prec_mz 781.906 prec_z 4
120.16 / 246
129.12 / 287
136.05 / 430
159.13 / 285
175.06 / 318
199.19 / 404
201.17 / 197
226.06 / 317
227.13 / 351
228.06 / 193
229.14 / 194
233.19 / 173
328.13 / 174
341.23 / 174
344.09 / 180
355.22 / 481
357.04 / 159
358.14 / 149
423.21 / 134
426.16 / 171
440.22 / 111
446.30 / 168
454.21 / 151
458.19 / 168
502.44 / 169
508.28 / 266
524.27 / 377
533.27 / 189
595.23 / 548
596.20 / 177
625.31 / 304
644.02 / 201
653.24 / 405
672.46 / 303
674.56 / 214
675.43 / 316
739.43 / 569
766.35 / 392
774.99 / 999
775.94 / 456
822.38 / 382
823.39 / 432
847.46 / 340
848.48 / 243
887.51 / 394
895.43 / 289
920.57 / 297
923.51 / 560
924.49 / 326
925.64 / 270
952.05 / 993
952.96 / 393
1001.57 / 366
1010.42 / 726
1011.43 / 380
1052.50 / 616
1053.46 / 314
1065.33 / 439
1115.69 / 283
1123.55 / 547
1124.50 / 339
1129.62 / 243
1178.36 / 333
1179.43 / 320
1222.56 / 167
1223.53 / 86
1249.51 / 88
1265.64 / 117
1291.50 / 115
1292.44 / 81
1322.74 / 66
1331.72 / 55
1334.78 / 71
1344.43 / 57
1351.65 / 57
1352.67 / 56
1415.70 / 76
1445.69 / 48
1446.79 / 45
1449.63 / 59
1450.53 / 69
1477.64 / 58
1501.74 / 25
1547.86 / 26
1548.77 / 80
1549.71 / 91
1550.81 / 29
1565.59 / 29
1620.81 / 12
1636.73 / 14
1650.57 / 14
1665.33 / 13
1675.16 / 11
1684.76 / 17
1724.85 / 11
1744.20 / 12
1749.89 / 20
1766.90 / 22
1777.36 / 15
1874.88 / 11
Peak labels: 120.16: imm(F) | 136.05: imm(Y) | 175.06: y1 | 233.19: b2-H2O | 423.21: y3 | 446.30: b7^2+ | 524.27: y4 | 625.31: b10^2+ | 653.24: y5 | 739.43: b12^2+ | 766.35: y6 | 774.99: b13^2+ | 823.39: b14^2+ | 887.51: b15^2+ | 895.43: y7 | 952.05: b16^2+ | 1001.57: b17^2+ | 1010.42: y8 | 1011.43: y8 iso1 | 1115.69: b19^2+ | 1123.55: y9 | 1124.50: y9 iso1 | 1222.56: y10 | 1223.53: y10 iso1 | 1249.51: b10 | 1331.72: b11-NH3 | 1477.64: b12 | 1548.77: b13 | 1549.71: b13 iso1
Call: LHK(me3)AHYVLMNVEAPQEVIDELETTFR
Reliability: favoured, 80%
Other candidates: none
Observed mass: 3123.595 Da

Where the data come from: The sample was digested using trypsin. Spectra from Orbitrap Fusion, fragmentation method HCD. Fragment masses are of low resolution, good to about 0.5 m/z.